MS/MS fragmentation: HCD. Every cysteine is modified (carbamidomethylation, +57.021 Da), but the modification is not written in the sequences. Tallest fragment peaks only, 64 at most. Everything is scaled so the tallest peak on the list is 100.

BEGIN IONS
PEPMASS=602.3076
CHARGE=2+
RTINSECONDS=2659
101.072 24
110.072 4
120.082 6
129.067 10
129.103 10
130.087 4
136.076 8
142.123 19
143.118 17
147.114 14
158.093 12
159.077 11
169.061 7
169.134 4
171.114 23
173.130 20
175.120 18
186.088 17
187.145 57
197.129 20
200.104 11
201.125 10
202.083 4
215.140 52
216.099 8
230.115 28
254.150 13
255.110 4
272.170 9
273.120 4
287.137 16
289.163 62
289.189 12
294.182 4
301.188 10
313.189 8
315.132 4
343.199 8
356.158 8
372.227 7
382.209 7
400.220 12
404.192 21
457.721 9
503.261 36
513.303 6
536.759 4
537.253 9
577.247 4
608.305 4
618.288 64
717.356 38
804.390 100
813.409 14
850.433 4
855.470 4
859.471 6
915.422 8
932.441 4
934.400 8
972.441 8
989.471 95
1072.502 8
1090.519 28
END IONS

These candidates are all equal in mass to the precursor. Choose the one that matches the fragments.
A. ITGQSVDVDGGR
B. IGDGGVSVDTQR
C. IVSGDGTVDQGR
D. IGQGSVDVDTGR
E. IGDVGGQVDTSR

A. Matched fragment ions of the b and y series: 12 for A, 3 for B, 2 for C, 3 for D and 3 for E.

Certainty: confident
Annotation:
175.120 → y1
289.163 → y3
404.192 → y4
503.261 → y5
618.288 → y6
717.356 → y7
804.390 → y8
932.441 → y9
989.471 → y10
1090.519 → y11
215.140 → b2
400.220 → b4
158.093 → y1-NH3
915.422 → y9-NH3
457.721 → y9-H2O++
972.441 → y10-NH3
1072.502 → y11-H2O
536.759 → y11-H2O++
537.253 → y11-NH3++
197.129 → b2-H2O
254.150 → b3-H2O
382.209 → b4-H2O
187.145 → a2
372.227 → a4
159.077 → internal TG
186.088 → internal GQ
216.099 → internal QS
255.110 → internal GQS-H2O
273.120 → internal GQS
287.137 → internal TGQ
101.072 → immonium Q